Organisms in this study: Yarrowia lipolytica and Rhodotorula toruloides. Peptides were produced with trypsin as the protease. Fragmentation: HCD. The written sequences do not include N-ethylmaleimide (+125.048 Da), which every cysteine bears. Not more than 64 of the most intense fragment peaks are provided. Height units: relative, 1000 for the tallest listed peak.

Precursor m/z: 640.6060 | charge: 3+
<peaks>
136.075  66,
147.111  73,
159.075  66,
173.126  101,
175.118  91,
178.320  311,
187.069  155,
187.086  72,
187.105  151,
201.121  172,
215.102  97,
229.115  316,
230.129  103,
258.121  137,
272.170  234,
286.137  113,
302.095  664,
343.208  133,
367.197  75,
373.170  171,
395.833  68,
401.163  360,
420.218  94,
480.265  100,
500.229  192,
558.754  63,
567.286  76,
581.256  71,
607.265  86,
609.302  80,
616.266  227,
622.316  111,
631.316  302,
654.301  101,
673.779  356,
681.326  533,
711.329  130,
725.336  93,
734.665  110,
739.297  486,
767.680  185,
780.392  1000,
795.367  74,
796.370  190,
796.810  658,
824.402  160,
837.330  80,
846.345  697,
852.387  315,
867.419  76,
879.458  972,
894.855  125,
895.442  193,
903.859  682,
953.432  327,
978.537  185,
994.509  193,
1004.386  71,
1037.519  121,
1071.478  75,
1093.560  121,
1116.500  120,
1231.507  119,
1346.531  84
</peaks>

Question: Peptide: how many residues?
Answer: 17 residues in total.

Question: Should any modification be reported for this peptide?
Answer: No reportable modification.

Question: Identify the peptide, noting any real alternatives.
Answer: IDVDMDDYTGGEEHAPR [0.99]

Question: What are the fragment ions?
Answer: 175.118 -> y(1), 272.170 -> y(2), 343.208 -> y(3), 480.265 -> y(4), 609.302 -> y(5), 795.367 -> y(7), 852.387 -> y(8), 953.432 -> y(9), 1116.500 -> y(10), 558.754 -> y(10)(2+), 616.266 -> y(11)(2+), 673.779 -> y(12)(2+), 739.297 -> y(13)(2+), 796.810 -> y(14)(2+), 846.345 -> y(15)(2+), 903.859 -> y(16)(2+), 229.115 -> b(2), 607.265 -> y(11)-H2O(2+), 894.855 -> y(16)-H2O(2+), 201.121 -> a(2), 136.075 -> Y immonium

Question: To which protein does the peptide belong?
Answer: S-methyl-5'-thioadenosine phosphorylase (Rt10032_c26g6787, A0A511KQW9, Rhodotorula toruloides), residues 351 to 367 (shared; other genes: 2).

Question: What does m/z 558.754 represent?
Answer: Ion: y(10)(2+). m/z: 558.754. Corresponds to the last 10 residues (YTGGEEHAPR), charge 2+.